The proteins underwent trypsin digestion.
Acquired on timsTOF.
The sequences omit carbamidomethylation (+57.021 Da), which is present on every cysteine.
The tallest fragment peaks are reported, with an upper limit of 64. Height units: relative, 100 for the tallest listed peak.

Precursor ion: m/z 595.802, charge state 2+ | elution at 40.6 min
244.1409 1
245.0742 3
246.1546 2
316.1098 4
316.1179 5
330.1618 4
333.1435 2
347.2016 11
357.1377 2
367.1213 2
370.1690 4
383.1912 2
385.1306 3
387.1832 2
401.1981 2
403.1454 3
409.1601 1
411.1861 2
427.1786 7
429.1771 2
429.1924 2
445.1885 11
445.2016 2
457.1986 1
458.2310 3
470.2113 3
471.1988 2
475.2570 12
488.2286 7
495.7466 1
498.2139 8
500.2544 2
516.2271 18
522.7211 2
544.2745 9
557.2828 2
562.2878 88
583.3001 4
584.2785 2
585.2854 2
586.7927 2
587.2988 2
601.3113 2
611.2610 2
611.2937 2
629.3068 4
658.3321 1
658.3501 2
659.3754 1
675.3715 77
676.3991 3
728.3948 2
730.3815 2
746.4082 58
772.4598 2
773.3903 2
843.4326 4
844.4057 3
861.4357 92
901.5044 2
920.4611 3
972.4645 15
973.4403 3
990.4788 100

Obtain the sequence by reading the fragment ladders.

The precursor at m/z 595.802 with charge 2+ has a neutral mass of 1189.589 Da.

y ladder from the C-terminus, baseline water + proton = 19.018:
y2 246.1546: +227.1368 = tentatively A + R, or L/I + N, or Q + V, order unknown
y3 347.2016: +101.0470 = T
y4 475.2570: +128.0554 = Q
y5 562.2878: +87.0308 = S
y6 675.3715: +113.0837 = L/I
y7 746.4082: +71.0367 = A
y8 861.4357: +115.0275 = D
y9 990.4788: +129.0431 = E
From: last y ion; to: whole peptide (MH+); difference: 200.12 = tentatively L/I + S, or T + V, order unknown

Reading the b ions from the N-terminus, with a proton (1.007) as the start:
b 330.1618: +329.1545 = a gap that this step does not resolve
b 445.1885: +115.0267 = D
b 516.2271: +71.0386 = A
b 629.3068: +113.0797 = L/I
b 844.4057: +215.0989 = tentatively N + T, or Q + S, order unknown
Last b -> MH+ - H2O (whole peptide): 328.18 = a gap that this step does not resolve

That gives [200.12 Da]EDALSQT[227.1368 Da]; these steps do not settle the rest. Each L may be isoleucine.

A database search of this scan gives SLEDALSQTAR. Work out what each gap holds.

200.12 = SL (calculated 200.116)
227.1368 = AR (calculated 227.138)
Whole peptide: calculated 1189.594 Da, measured 1189.589.

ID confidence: 0.99
Assigned peaks: 245.07 [internal ED], 246.15 [y2], 316.11 [internal EDA], 330.16 [b3], 347.20 [y3], 387.18 [internal DALS], 427.18 [b4-H2O], 429.19 [internal LEDA], 445.19 [b4], 458.23 [y4-NH3], 475.26 [y4], 488.23 [a5], 495.75 [y9 2+], 498.21 [b5-H2O], 516.23 [b5], 544.27 [y5-H2O], 562.29 [y5], 586.79 [parent-H2O 2+], 601.31 [a6], 611.29 [b6-H2O], 629.31 [b6], 658.35 [y6-NH3], 675.37 [y6], 728.39 [y7-H2O], 746.41 [y7], 843.43 [y8-H2O], 844.41 [b8], 861.44 [y8], 972.46 [y9-H2O], 973.44 [y9-NH3], 990.48 [y9]